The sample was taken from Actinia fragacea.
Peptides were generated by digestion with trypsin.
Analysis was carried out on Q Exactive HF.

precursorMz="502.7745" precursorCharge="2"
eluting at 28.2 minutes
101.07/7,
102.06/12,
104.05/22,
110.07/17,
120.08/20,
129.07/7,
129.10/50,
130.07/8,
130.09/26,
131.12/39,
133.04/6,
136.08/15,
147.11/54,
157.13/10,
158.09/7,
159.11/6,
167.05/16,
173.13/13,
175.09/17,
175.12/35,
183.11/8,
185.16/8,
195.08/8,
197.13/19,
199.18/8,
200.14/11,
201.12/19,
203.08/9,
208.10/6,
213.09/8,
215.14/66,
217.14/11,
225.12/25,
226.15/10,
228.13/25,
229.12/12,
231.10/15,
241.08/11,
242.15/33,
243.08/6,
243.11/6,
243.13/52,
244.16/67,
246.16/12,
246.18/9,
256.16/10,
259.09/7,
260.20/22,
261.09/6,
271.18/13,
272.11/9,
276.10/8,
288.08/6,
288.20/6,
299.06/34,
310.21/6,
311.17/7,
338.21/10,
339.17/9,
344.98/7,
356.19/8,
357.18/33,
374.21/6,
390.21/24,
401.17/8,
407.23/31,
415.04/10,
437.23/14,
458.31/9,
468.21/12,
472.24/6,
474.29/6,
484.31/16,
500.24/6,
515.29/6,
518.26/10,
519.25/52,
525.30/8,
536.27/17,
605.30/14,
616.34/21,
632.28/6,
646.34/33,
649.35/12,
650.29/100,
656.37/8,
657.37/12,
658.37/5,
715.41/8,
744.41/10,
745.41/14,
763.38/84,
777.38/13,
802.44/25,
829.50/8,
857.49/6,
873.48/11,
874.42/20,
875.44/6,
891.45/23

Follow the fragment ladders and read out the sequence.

The 2+ precursor at m/z 502.7745 corresponds to a neutral mass of 1003.534 Da.

For the y series, read from the C-terminus and start from water plus a proton (19.018):
y1 147.11: +128.09 = K
y2 244.16: +97.05 = P
y3 407.23: +163.07 = Y
y4 536.27: +129.04 = E
y5 649.35: +113.08 = L/I
y7 891.45: +242.10 = a gap that may be N + Q (this step gives no order)
Delta (MH+ - last y): 113.09 = L/I

Start at 1.007 (a proton) and follow the b series from the N-terminus:
b2 242.15: +241.14 = a gap that may be L/I + Q (this step gives no order)
b3 356.19: +114.04 = N

The complement of y 891.45 lies 128.05 from b 242.15: Q

The sequence assigned to this spectrum is IQNIEYPK, and its computed mass is 1003.534 Da. The masses do not tell L from I, so that choice is not read from the ladders.

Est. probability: 0.99
Assignments: imm. Q 101.07, imm. E 102.06, y1-H2O 129.10, y1-NH3 130.09, imm. Y 136.08, y1 147.11, b2-NH3 225.12, y2-H2O 226.15, b2 242.15, y2 244.16, b3-NH3 339.17, b3 356.19, NIE internal 357.18, y3 407.23, y7-H2O++ 437.23, y4-H2O 518.26, y4 536.27, y5 649.35, y7-NH3 874.42, y7 891.45